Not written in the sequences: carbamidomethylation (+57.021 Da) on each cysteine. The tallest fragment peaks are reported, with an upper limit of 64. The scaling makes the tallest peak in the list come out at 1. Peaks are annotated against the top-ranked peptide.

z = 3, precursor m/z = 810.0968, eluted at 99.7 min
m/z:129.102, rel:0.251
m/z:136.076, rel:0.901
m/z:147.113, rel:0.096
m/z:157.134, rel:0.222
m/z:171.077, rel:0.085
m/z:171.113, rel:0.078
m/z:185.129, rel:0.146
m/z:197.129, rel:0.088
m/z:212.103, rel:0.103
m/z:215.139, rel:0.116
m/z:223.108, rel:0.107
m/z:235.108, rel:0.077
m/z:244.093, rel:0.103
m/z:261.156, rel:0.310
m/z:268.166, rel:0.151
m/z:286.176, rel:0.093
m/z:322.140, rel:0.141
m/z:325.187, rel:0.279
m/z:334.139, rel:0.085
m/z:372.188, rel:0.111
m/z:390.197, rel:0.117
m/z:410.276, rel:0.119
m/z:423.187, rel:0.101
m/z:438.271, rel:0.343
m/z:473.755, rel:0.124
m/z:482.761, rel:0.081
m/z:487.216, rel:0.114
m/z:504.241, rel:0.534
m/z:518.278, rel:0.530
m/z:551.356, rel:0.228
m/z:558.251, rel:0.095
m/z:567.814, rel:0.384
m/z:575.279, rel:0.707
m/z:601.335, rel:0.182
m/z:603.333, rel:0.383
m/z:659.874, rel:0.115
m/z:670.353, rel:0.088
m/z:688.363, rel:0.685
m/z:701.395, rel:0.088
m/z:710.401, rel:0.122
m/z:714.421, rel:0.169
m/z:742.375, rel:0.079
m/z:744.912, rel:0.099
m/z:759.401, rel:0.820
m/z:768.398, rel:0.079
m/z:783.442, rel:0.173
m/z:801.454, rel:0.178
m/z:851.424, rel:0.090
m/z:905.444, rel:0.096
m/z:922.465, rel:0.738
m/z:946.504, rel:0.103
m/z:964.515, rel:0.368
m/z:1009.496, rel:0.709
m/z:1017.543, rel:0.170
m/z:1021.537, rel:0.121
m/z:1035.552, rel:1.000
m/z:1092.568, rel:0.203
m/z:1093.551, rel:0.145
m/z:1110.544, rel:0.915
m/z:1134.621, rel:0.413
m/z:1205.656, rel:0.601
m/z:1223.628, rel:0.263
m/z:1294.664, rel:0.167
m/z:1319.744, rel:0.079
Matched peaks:
  129.102 y1-H2O
  136.076 Y immonium
  147.113 y1
  157.134 AI-CO internal
  171.113 AV internal
  185.129 AI internal
  197.129 IT-H2O internal
  212.103 PN internal
  215.139 IT internal
  235.108 YA internal
  244.093 NE internal
  261.156 y2
  268.166 AIT-H2O internal
  286.176 AIT internal
  322.140 SYA internal
  325.187 b3
  372.188 y3-H2O
  390.197 y3
  410.276 a4
  423.187 TSYA internal
  438.271 b4
  487.216 y4-NH3
  504.241 y4
  551.356 b5
  558.251 y5-NH3
  575.279 y5
  601.335 PNLIY internal
  670.353 y6-H2O
  688.363 y6
  714.421 b6
  742.375 y7-NH3
  759.401 y7
  783.442 b7-H2O
  801.454 b7
  905.444 y8-NH3
  922.465 y8
  946.504 b8-H2O
  964.515 b8
  1009.496 y9
  1017.543 b9-H2O
  1035.552 b9
  1110.544 y10
  1134.621 b10
  1205.656 b11
  1223.628 y11
  1294.664 y12
Peptide call: LPNLIYSYAVAITSYALANENK - 75%; else PLNLIYSYAVAITSYALANENK - 25%

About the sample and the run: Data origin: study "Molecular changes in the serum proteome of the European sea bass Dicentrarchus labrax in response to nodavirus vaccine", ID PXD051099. The sample was obtained from Dicentrarchus labrax. Recorded for this sample: material: blood serum. The sample was digested using trypsin. Spectra were acquired on Orbitrap Exploris 480.